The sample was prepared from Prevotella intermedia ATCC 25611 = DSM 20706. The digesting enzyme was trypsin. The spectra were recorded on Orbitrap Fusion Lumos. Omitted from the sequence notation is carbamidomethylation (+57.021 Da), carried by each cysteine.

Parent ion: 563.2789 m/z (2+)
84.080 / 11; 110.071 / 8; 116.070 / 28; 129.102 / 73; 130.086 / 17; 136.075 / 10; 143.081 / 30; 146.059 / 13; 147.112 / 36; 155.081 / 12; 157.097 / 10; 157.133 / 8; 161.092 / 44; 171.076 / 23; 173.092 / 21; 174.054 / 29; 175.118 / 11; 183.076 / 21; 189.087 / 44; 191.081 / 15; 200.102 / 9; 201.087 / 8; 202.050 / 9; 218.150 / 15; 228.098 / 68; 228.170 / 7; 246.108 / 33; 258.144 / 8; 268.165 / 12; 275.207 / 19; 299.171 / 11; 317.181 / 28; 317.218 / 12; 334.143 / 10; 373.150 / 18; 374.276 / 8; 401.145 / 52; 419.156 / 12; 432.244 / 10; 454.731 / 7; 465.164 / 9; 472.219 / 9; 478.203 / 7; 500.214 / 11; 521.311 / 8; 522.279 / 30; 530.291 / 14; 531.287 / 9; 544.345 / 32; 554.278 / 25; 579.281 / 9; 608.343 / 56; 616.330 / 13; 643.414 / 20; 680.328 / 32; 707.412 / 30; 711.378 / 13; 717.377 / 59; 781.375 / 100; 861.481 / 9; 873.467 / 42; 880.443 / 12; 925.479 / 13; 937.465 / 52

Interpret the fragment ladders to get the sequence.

Charge 2+ and m/z 563.2789 put the neutral mass of the precursor at 1124.543 Da.

y ions read from the C-terminal end; the starting point is water plus a proton (19.018):
y1 147.112: +128.094 = K
y2 218.150: +71.038 = A
y3 317.218: +99.068 = V
y4 432.244: +115.026 = D
y5 579.281: +147.037 = M(+15.99)
y6 680.328: +101.047 = T
y7 781.375: +101.047 = T
y8 880.443: +99.068 = V
y9 937.465: +57.022 = G
From the end of the y ladder to the whole peptide (MH+): 188.09 = perhaps S + T (order unknown)

From the N-terminus, the b series, with one proton (1.007) as its origin:
b2 189.087: +188.080 = perhaps G + M, or S + T (order unknown)
b3 246.108: +57.021 = G

From these steps alone: {188.080}GVTTM[Oxidation]DVAK.

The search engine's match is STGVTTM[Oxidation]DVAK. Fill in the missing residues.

Gap 188.080 -> ST (188.080)
Its calculated mass is 1124.538 Da, and the precursor gives 1124.543.

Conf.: confident, 99%
Annotated peaks: 147.112 (y1 +K); 218.150 (y2 +A); 317.218 (y3 +V); 432.244 (y4 +D); 579.281 (y5 +M[Oxidation]); 680.328 (y6 +T); 781.375 (y7 +T); 880.443 (y8 +V); 937.465 (y9 +G); 189.087 (b2 +ST); 246.108 (b3 +G); 129.102 (y1-H2O); 130.086 (y1-NH3); 616.330 (y6-CH4SO); 717.377 (y7-CH4SO); 873.467 (y9-CH4SO); 171.076 (b2-H2O); 228.098 (b3-H2O); 161.092 (a2); 258.144 (int(TGV)); 465.164 (int(TTM[Oxidation]D)); 84.080 (imm K-NH3)